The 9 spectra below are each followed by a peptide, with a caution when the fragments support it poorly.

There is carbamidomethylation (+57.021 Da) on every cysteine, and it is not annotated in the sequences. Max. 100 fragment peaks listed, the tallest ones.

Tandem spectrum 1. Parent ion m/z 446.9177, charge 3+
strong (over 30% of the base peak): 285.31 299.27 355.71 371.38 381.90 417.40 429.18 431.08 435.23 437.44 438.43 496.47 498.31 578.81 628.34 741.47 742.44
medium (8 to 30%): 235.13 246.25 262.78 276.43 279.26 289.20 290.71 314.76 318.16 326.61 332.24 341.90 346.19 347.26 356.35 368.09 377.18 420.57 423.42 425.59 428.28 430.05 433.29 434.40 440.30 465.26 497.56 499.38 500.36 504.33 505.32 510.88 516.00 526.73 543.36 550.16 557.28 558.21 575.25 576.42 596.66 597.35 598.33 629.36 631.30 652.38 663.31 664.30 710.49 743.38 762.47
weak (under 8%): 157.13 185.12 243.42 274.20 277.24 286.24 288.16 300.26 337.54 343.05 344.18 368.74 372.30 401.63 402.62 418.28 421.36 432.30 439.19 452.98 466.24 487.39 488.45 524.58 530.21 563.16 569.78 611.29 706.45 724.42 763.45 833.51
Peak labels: 318.16 y3 +GNK | 465.26 y4 +F | 628.34 y5 +Y | 741.47 y6 +L | 371.38 y6²⁺ | 498.31 b5 | 597.35 b6 +V | 299.27 b6²⁺ | 710.49 b7 +L | 355.71 b7²⁺ | 437.44 b8²⁺ +Y | 510.88 b9²⁺ +F | 596.66 b11²⁺ +GN | 611.29 y5-NH3 | 466.24 y4 13C | 499.38 b5 13C | 598.33 b6 13C | 629.36 y5 13C | 742.44 y6 13C
Best hit: GRGNIVLYFGNK as its M+1 isotope
Assignment confidence: 99%

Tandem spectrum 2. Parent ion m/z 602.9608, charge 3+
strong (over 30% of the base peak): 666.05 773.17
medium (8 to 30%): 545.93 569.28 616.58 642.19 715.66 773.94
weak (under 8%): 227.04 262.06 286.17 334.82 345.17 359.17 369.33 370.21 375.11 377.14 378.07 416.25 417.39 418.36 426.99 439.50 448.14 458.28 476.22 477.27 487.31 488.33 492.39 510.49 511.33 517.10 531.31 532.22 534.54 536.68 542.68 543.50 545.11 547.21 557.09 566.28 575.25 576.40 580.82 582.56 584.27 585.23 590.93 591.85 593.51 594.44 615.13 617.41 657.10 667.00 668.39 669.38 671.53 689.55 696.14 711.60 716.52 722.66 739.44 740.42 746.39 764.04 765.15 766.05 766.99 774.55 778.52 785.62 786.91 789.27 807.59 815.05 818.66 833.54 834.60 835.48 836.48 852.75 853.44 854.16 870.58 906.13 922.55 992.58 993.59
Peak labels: 345.17 y3 +AVR | 416.25 y4 +A | 668.39 y6 +HD | 739.44 y7 +A | 492.39 y9²⁺ +ML | 616.58 y11²⁺ +FT | 666.05 y12²⁺ +V | 715.66 y13²⁺ +V | 773.17 y14²⁺ +D | 569.28 y15³⁺ +C | 262.06 b2 +TC | 377.14 b3 +D | 476.22 b4 +V | 575.25 b5 +V | 835.48 y8-NH3 | 378.07 b3 13C | 417.39 y4 13C | 477.27 b4 13C | 669.38 y6 13C | 740.42 y7 13C | 836.48 y8-NH3 13C
Best hit: TCDVVFTMLAHDAAVR as its M+1 isotope
Assignment confidence: 99%

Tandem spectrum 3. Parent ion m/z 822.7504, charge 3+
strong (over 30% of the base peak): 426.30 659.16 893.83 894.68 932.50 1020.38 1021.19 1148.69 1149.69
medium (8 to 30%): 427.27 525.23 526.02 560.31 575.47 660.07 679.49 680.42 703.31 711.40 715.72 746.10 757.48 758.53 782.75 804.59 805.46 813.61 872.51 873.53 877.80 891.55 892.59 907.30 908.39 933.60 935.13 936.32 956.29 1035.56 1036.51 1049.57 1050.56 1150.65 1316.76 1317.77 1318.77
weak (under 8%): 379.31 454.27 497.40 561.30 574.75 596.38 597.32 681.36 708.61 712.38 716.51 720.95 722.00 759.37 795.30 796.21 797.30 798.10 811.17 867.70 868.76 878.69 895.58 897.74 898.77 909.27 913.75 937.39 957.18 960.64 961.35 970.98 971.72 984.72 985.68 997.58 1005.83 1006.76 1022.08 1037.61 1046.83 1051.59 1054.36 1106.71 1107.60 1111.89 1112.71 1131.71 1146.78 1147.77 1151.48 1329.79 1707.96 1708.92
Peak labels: 426.30 y4 | 497.40 y5 +A | 757.48 y7 +PY | 379.31 y7²⁺ | 872.51 y8 +D | 1035.56 y9 +Y | 1106.71 y10 +A | 1316.76 y12 +PL | 659.16 y12²⁺ | 708.61 y13²⁺ +V | 877.80 y16²⁺ +PQL | 935.13 y17²⁺ +D | 454.27 b5 | 525.23 b6 +A | 596.38 b7 +A | 711.40 b8 +D | 1049.57 b11 +PQL | 1148.69 b12 +V | 715.72 b15²⁺ +PLA | 1707.96 b17 +YD | 984.72 b19²⁺ +PY | 1020.38 b20²⁺ +A | 893.83 b18-H2O²⁺ | 427.27 y4 13C | 597.32 b7 13C | 758.53 y7 13C | 1050.56 b11 13C | 1149.69 b12 13C
Best hit: GGPNQAADPQLVPLAYDPYAPPGR as its M+2 isotope
Assignment confidence: 98%

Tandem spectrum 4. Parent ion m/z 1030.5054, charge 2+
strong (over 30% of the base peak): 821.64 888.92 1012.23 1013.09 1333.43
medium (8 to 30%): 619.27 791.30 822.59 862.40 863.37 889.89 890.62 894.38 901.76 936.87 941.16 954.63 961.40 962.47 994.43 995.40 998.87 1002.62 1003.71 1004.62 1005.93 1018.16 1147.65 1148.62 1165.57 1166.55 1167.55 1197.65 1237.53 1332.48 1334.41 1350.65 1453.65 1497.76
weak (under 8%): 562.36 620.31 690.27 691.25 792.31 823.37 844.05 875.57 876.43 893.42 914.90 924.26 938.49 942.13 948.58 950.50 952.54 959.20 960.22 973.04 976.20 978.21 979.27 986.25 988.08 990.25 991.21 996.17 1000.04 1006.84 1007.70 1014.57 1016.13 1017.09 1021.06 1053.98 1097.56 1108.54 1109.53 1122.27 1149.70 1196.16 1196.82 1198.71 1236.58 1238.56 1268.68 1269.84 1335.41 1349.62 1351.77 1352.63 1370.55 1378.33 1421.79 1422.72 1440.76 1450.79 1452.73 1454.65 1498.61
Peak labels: 619.27 y7 | 690.27 y8 +A | 791.30 y9 +T | 862.40 y10 +A | 961.40 y11 +V | 1108.54 y12 +F | 1165.57 y13 +G | 1236.58 y14 +A | 1349.62 y15 +L | 894.38 y19²⁺ | 893.42 b10 | 950.50 b11 +G | 1097.56 b12 +F | 821.64 y17-H2O²⁺ | 1350.65 b15-H2O | 1421.79 b16-H2O | 620.31 y7 13C | 792.31 y9 13C | 962.47 y11 13C | 1351.77 b15-H2O 13C
Best hit: AAGAAGYFLAGFVATAGGESGGR as its M+2 isotope
Assignment confidence: 99%

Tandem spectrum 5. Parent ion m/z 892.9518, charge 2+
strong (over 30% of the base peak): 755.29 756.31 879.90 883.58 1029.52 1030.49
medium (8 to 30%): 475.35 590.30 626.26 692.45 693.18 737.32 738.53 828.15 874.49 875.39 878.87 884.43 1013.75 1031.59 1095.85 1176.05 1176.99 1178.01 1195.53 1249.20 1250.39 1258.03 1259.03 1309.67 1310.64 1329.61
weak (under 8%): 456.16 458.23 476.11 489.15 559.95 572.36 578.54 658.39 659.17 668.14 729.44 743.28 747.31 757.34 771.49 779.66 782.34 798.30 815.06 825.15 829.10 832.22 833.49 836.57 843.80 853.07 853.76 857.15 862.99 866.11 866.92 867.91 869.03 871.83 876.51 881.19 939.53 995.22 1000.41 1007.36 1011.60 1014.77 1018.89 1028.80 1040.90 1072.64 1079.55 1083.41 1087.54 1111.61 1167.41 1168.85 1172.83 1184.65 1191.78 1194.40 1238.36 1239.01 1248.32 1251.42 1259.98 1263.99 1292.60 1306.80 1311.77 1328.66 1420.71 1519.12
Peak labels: 475.35 y4 | 590.30 y5 +D | 833.49 y7 +KD | 1029.52 y9 +PV | 1328.66 y12 +PSD | 828.15 y15²⁺ +GLR | 755.29 b7 | 1079.55 b10 +PVK | 1309.67 b12 +DD | 572.36 y5-H2O | 1011.60 y9-H2O | 737.32 b7-H2O | 1292.60 b12-NH3 | 883.58 parent-H2O²⁺ | 756.31 b7 13C | 1030.49 y9 13C
Best hit: EGLRPSDPVKDDSVNR as its M+1 isotope
Assignment confidence: 99%

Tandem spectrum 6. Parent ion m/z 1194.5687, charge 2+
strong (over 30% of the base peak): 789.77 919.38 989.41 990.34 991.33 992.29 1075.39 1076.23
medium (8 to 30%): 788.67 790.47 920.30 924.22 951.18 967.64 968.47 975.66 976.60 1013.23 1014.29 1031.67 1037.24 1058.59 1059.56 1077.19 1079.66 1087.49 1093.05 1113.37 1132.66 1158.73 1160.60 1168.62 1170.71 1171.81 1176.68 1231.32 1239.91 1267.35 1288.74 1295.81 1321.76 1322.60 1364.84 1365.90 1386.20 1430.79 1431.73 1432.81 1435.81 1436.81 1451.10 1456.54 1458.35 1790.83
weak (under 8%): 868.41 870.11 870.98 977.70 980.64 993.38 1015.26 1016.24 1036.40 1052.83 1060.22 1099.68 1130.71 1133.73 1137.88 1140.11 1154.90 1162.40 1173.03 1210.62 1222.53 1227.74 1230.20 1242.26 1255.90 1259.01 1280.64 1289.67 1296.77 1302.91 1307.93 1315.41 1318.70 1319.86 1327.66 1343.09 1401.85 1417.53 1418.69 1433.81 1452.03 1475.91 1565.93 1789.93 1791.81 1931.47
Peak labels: 1099.68 y10 | 1227.74 y11 +Q | 1364.84 y12 +H | 1435.81 y13 +A | 1160.60 b10 | 1288.74 b11 +Q | 1417.53 b12 +E | 1789.93 b15 +WAD | 1210.62 y11-NH3 | 1418.69 y13-NH3 | 1289.67 b11 13C | 1365.90 y12 13C | 1436.81 y13 13C
Best hit: LCESYGLEAHQEWADLGLAPK as its M+1 isotope
Assignment confidence: 60%

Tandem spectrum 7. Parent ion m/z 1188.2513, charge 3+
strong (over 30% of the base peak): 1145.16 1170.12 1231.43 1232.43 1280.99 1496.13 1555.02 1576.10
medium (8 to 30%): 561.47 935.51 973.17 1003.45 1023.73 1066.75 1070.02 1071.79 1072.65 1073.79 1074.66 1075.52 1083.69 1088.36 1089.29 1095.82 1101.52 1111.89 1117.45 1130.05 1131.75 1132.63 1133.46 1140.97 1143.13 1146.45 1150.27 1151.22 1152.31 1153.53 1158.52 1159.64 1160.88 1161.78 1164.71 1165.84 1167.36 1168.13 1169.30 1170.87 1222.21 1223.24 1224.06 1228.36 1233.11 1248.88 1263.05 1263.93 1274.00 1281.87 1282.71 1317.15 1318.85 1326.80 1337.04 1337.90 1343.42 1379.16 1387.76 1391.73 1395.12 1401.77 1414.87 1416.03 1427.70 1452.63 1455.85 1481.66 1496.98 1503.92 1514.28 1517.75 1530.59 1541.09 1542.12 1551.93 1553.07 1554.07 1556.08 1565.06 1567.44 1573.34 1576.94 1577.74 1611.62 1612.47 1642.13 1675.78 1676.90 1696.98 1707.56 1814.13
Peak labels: 1083.69 y9 | 1414.87 y12 +PYA | 1551.93 y13 +H | 1814.13 y15 +VY | 973.17 y16²⁺ +M | 1131.75 y19²⁺ +MGE | 1167.36 y20²⁺ +A | 1231.43 y22²⁺ +GA | 1280.99 y23²⁺ +V | 1496.13 y27²⁺ | 1576.10 y28²⁺ +C | 1101.52 b11 | 1158.52 b12 +G | 1481.66 b28²⁺ | 1074.66 b21²⁺ or y29³⁺ | 1416.03 y12 13C | 1553.07 y13 13C
Best hit: LVGAACSDDLVGAAMGEMVYHPYACPLLQALLR as its M+1 isotope
Assignment confidence: 95%

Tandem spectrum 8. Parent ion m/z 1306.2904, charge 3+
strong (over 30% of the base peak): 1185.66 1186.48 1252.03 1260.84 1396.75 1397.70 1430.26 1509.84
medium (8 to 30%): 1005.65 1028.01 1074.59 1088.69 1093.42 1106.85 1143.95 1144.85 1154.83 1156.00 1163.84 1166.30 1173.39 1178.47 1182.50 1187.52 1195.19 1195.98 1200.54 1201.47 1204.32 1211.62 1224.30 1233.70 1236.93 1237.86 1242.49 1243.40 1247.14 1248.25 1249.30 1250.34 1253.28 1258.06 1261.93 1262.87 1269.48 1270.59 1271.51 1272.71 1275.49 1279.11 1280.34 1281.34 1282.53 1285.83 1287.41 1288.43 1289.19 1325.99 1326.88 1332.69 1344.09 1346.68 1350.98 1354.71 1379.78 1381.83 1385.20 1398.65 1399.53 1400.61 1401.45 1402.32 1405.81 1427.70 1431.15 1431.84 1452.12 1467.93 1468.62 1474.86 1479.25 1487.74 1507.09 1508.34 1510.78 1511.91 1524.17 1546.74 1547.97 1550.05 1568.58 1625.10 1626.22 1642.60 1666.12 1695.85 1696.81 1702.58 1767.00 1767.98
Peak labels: 1200.54 y10 | 1396.75 y12 +PV | 1509.84 y13 +L | 1695.85 y14 +W | 1767.00 y15 +A | 1350.98 y24²⁺ | 1204.32 b22²⁺ | 1260.84 b23²⁺ +L | 1568.58 b28²⁺ | 1625.10 b29²⁺ +I | 1201.47 y10 13C | 1397.70 y12 13C | 1510.78 y13 13C | 1696.81 y14 13C | 1767.98 y15 13C
Best hit: GRLELSSTEGWLTDYVDGAVAWLPVCQMIGFDDSK as its M+1 isotope
Assignment confidence: 85%

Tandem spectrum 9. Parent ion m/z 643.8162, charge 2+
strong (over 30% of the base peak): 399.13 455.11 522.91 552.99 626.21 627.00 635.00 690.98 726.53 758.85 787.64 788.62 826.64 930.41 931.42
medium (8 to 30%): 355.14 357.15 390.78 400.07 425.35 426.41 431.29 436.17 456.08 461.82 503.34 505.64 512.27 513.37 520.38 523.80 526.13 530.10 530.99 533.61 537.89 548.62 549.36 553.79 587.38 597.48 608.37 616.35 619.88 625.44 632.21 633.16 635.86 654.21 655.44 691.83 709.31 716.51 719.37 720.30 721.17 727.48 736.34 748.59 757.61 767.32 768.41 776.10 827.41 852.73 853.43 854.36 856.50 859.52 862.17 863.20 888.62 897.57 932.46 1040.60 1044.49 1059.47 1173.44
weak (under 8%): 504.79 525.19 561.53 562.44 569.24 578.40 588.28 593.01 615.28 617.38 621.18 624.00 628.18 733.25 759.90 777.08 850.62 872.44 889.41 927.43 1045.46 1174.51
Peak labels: 526.13 y4 | 654.21 y5 +Q | 767.32 y6 +L | 930.41 y7 +Y | 1173.44 y9 +N[Deamidated]Q | 587.38 y9²⁺ | 357.15 b3 +LN[Deamidated]Q | 633.16 b5 +YL | 615.28 b5-H2O | 733.25 a6 | 635.00 parent-H2O²⁺ | 768.41 y6 13C | 931.42 y7 13C | 1174.51 y9 13C
Best hit: LN[Deamidated]QYLQTYDK
Assignment confidence: 80%
Competing matches: LNQ[Deamidated]YLQTYDK 15%

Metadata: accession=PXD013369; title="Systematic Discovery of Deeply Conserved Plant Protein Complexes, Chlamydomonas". Organism(s): Chlamydomonas reinhardtii. Digestion enzyme: trypsin. Fragment masses are of low resolution, good to about 0.5 m/z.